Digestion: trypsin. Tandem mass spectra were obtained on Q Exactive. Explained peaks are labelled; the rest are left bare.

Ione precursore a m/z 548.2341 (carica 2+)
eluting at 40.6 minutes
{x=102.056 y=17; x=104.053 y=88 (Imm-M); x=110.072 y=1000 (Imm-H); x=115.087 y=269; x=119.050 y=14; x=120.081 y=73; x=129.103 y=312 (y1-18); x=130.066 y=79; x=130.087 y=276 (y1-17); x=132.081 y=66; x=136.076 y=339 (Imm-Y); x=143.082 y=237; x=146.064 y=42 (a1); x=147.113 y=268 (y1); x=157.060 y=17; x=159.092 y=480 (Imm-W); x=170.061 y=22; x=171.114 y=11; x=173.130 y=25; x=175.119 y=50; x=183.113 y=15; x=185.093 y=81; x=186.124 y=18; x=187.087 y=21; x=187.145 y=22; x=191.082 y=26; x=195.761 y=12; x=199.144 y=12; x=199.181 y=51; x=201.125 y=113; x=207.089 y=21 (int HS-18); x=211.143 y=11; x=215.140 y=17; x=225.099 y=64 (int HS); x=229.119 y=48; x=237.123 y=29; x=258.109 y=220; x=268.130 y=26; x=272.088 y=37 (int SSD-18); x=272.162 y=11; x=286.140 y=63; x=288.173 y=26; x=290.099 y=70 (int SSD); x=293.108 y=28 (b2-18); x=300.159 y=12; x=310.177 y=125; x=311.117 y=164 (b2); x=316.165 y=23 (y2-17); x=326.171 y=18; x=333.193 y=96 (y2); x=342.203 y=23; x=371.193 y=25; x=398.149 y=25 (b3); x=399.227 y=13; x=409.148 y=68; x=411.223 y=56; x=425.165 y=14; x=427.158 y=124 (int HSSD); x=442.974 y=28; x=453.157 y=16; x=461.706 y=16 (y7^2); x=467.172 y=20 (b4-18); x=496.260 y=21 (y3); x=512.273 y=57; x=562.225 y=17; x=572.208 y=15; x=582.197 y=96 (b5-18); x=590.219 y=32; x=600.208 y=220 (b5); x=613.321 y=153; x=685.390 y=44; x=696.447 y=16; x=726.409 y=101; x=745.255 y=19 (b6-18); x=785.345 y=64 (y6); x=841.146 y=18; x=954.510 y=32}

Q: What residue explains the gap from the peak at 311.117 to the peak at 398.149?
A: Between the peaks lies a gap of 87.032, matching serine (S), for which the residue mass is 87.032.

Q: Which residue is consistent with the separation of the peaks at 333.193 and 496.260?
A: The spacing of 163.067 matches tyrosine (Y), whose residue mass is 163.063.

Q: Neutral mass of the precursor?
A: That works out to 1094.454 Da: (m/z − 1.00728) × 2.

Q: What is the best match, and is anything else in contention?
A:
#1 (ac)-MHSSDYWK [confident, 99%]
Further peaks fit a co-eluting peptide: AADLLTTTYK, charge 2, m/z 548.80; its peaks: 143.08 [b2], 258.11 [b3], 310.18 [y2], 371.19 [b4], 411.22 [y3], 512.27 [y4], 613.32 [y5], 954.51 [y8]